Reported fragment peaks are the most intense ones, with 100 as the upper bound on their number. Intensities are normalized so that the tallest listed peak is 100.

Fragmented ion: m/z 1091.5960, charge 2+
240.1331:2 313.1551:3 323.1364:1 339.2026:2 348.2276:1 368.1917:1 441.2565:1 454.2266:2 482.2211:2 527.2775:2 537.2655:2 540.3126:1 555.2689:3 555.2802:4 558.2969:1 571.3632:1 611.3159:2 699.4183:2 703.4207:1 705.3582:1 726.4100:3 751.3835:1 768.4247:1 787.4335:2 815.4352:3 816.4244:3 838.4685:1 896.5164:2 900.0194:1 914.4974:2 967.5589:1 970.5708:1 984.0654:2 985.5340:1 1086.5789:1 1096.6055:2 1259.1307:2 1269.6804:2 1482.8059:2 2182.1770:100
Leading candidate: TDPAAVFIVATEAGILHELSK - probable, 90%
Mods: none
Mass error: +4.3 ppm
Bonds covered: 8 of 20
Protein match: Quinolinate synthase (nadA, A0A1M5TT26)
Residues: 224-244
Precursor neutral mass: 2181.177 Da
Stretches of unproven order: T1-V6, F7-I8, G14-I15, L16-K21
Annotated peaks: 537.2655: b6-H2O; 555.2802: b6; 726.4100: y6; 787.4335: a8; 815.4352: b8; 896.5164: y8; 914.4974: b9; 967.5589: y9; 985.5340: b10; 1086.5789: b11; 1096.6055: y10; 2182.1770: precursor

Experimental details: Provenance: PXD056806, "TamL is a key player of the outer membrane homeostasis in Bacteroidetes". Species of origin: Flavobacterium johnsoniae. The sample: medium: CYE medium. The protein sample was treated with trypsin for digestion. Analysis was carried out on timsTOF Pro.